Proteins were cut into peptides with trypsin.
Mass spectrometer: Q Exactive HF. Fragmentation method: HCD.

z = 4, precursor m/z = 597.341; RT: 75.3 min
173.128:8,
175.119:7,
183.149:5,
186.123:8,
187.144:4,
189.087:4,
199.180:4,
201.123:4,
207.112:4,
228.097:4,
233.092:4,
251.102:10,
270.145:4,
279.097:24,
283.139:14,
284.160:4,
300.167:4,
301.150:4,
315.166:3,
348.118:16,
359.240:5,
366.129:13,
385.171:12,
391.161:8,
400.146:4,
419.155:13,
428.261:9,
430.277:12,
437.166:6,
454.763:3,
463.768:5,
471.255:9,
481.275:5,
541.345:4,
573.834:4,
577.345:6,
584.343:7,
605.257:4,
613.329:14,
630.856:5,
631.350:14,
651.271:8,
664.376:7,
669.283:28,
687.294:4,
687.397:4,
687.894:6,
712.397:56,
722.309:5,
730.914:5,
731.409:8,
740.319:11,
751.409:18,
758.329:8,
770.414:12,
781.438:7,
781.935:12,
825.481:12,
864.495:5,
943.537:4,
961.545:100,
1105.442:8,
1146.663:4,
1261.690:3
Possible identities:
1) AGIKAGDVITSLNGKPISSFAALR	99%
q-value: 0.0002
Order not shown by the fragments: A1-D7, G14-K15, A22-L23
Identified fragments: 173.128 -> SL-CO internal, 175.119 -> y_1, 186.123 -> GK internal, 189.087 -> TS internal, 201.123 -> SL internal, 300.167 -> NGK internal, 315.166 -> SLN internal, 359.240 -> y_3, 430.277 -> y_4, 454.763 -> b_10-H2O²⁺, 463.768 -> b_10²⁺, 481.275 -> y_9²⁺, 573.834 -> y_11²⁺, 577.345 -> y_5, 613.329 -> b_7, 630.856 -> y_12²⁺, 664.376 -> y_6, 687.397 -> y_13²⁺, 687.894 -> y_13²⁺ iso1, 712.397 -> b_8, 730.914 -> y_14²⁺, 731.409 -> y_14²⁺ iso1, 751.409 -> y_7, 781.438 -> y_15²⁺, 781.935 -> y_15²⁺ iso1, 825.481 -> b_9, 864.495 -> y_8, 943.537 -> y_9-H2O, 961.545 -> y_9, 1146.663 -> y_11